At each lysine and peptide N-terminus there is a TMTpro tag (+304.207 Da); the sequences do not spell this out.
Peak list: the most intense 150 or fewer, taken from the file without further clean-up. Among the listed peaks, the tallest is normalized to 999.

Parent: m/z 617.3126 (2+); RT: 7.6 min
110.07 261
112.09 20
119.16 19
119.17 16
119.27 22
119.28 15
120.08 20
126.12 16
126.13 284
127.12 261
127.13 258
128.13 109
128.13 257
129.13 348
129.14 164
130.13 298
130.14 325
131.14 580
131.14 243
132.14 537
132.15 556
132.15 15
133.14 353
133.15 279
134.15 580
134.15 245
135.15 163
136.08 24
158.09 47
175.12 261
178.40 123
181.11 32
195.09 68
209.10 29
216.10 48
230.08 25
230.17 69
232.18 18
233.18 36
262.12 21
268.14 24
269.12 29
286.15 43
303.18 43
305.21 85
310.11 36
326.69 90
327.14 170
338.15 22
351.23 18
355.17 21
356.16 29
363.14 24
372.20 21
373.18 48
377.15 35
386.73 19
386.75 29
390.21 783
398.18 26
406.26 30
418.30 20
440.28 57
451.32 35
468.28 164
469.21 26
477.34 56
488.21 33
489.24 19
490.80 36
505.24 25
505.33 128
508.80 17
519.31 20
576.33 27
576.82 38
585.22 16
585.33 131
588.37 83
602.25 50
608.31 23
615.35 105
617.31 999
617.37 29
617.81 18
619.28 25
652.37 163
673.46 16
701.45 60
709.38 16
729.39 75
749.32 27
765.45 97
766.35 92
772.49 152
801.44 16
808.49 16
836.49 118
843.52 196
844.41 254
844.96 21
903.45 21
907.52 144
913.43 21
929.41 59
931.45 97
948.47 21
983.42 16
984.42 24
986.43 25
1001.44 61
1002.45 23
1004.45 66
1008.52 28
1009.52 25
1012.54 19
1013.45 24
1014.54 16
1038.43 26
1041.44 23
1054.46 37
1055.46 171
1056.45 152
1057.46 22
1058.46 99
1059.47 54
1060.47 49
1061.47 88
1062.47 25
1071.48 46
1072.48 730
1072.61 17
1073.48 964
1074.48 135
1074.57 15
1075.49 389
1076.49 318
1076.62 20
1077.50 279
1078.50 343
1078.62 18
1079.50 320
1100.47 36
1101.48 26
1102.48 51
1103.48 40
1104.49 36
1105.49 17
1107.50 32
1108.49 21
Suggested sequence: YFNDSQR (0.99)
Elemental formula: C48[13C]7H81N13[15N]2O17
Intensity explained: 54%
Neutral mass: 1232.611 Da
Residues the ladder does not order: none
Identified fragments: 617.31 precursor²⁺; 390.21 y3; 131.14 tag reporter; 134.15 tag reporter; 132.15 tag reporter; 132.14 tag reporter; 133.14 tag reporter; 129.13 tag reporter; 130.14 tag reporter; 130.13 tag reporter; 126.13 tag reporter; 133.15 tag reporter; 127.12 tag reporter; 175.12 y1; 127.13 tag reporter; 128.13 tag reporter; 844.41 b4; 134.15 tag reporter; 131.14 tag reporter; 129.14 tag reporter; 468.28 b1; 135.15 tag reporter; 128.13 tag reporter; 615.35 b2; 931.45 b5; 766.35 y6; 305.21 whole tag; 729.39 b3; 440.28 a1; 602.25 y5-NH3; 373.18 y3-NH3; 158.09 y1-NH3; 286.15 y2-NH3; 303.18 y2; 377.15 internal FND; 488.21 y4-NH3; 749.32 y6-NH3; 619.28 y5; 505.24 y4; 136.08 immonium Y; 608.31 precursor-H2O²⁺; 903.45 a5; 913.43 b5-H2O; 372.20 y3-H2O; 120.08 immonium F; 112.09 immonium R-NH3; 617.81 precursor²⁺+i; 126.12 tag reporter; 132.15 tag reporter

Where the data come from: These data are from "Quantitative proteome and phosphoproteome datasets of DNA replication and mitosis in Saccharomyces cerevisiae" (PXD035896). The sample originates from Saccharomyces cerevisiae. The study profiles proteome and phosphoproteome changes during S-phase progression and mitotic arrest in budding yeast. Triplicate cultures were synchronized in G1 with alpha factor and released into fresh medium (harvested at 30 and 40 min, early and late S-phase) or into nocodazole (harvested at 90 min, mitotic arrest). Samples were multiplexed with TMT isobaric tags. Digestion protease: trypsin. Tandem mass spectra were obtained by HCD.